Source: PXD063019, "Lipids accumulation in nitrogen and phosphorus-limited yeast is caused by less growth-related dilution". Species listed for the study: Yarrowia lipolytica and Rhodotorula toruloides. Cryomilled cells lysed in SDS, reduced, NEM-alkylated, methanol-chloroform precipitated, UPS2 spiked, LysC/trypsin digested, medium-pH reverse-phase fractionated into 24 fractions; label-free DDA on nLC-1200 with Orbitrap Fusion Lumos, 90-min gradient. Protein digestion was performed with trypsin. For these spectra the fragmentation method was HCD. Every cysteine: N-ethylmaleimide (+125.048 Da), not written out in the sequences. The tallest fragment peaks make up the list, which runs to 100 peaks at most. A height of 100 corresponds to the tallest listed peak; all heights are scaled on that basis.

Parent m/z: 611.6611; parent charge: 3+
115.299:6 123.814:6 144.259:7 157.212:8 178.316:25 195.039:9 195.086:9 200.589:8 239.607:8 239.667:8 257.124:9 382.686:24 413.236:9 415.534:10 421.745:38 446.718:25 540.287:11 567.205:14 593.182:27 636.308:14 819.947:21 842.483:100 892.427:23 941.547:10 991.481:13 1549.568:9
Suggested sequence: GHLEAQQQVPGAQSVRK
Est. probability: 0.90
Lower-ranked matches: none in contention
PTMs: none
Error: -2.1 ppm
Matched intensity: 66%
Backbone bonds with an ion: 5 of 16
Measured neutral mass: 1831.961 Da
Residues whose order the peaks leave open: G1-H2, L3-Q6, P10-K17
Fragment matches: y(8) 842.483 | y(8)(2+) 421.745 | y(9) 941.547 | y(15)(2+) 819.947 | b(2) 195.086 | b(6) 636.308 | b(7)(2+) 382.686 | b(8) 892.427 | b(8)(2+) 446.718 | b(9) 991.481 | y(8)-NH3(2+) 413.236 | int(QQ) 257.124